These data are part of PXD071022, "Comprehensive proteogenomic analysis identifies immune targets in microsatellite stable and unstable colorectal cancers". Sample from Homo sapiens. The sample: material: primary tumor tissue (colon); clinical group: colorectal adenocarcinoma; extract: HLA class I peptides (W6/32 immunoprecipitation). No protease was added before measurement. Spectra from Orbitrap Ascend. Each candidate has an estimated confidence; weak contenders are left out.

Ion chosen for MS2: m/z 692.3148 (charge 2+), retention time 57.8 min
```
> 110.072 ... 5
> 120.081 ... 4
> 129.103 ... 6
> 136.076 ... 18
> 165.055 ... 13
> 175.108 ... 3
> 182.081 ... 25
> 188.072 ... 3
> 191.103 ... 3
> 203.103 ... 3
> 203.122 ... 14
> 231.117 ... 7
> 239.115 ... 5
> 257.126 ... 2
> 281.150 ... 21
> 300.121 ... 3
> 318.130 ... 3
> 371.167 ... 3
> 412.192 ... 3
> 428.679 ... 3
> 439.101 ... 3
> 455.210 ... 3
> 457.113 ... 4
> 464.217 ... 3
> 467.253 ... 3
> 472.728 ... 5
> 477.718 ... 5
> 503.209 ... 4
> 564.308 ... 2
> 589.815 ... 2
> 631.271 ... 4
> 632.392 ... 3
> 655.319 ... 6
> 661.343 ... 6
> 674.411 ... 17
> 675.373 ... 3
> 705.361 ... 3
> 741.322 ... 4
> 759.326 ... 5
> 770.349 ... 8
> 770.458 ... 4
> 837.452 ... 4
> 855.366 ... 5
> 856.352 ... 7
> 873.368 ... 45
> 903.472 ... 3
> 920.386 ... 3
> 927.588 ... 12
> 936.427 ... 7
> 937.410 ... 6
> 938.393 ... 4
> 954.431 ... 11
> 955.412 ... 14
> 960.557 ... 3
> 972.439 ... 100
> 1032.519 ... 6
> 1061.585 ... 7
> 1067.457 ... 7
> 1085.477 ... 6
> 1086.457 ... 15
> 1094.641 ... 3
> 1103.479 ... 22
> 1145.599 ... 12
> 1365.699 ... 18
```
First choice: TTDGQQQNVMVY
Confidence in the match: almost certain
Next best: none
Formula: C57H90N16O22S | Theoretical neutral mass: 1382.6136 Da | Error: +1.0 ppm | Matched intensity: 61% | Bonds covered: 9 of 11 | Protein: Nuclear transcription factor Y subunit beta (NFYB, P25208) | Residues: 180-191 | Observed mass: 1382.615 Da | Residues whose order the peaks leave open: G4-Q5
Explained peaks:
136.076 imm. Y
175.108 a2
182.081 y1
203.103 b2
203.122 internal-VM-CO
231.117 internal-VM
257.126 internal-QQ
281.150 y2
300.121 b3-H2O
318.130 b3
371.167 internal-QQN
412.192 y3
503.209 b5
631.271 b6
741.322 b7-H2O
759.326 b7
855.366 b8-H2O
856.352 b8-NH3
873.368 b8
954.431 b9-H2O
955.412 b9-NH3
972.439 b9
1085.477 b10-H2O
1086.457 b10-NH3
1103.479 b10